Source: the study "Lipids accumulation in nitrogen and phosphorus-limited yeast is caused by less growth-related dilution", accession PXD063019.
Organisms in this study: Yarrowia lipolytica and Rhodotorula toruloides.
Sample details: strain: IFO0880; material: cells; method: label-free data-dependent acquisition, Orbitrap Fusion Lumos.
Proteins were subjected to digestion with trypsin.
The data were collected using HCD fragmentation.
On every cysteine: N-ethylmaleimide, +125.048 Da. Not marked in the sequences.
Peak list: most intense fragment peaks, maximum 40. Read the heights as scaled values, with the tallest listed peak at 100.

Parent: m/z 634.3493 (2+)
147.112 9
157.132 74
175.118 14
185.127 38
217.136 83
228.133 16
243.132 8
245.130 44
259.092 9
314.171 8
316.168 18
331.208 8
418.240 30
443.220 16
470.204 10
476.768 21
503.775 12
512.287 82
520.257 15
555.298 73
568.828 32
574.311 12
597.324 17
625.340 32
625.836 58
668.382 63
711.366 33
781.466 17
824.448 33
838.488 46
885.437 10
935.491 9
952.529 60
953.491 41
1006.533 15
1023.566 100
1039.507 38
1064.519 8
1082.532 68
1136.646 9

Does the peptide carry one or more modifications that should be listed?
No, none.

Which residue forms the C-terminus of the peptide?
R = arginine.

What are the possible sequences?
MLANGLIHSGVR 99%

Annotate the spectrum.
| m/z | ion |
|---|---|
| 157.13 | LA-CO internal |
| 175.12 | y1 |
| 185.13 | LA internal |
| 217.14 | a2 |
| 245.13 | b2 |
| 316.17 | b3 |
| 331.21 | y3 |
| 418.24 | y4 |
| 470.20 | b5-NH3 |
| 476.77 | y9(2+) |
| 503.78 | y10-NH3(2+) |
| 512.29 | y10(2+) |
| 555.30 | y5 |
| 568.83 | y11(2+) |
| 625.34 | parent-H2O(2+) |
| 625.84 | parent-NH3(2+) |
| 668.38 | y6 |
| 781.47 | y7 |
| 838.49 | y8 |
| 952.53 | y9 |
| 1006.53 | y10-NH3 |
| 1023.57 | y10 |
| 1136.65 | y11 |

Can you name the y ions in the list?
y1, y3, y4, y5, y6, y7, y8, y9, y10 and y11.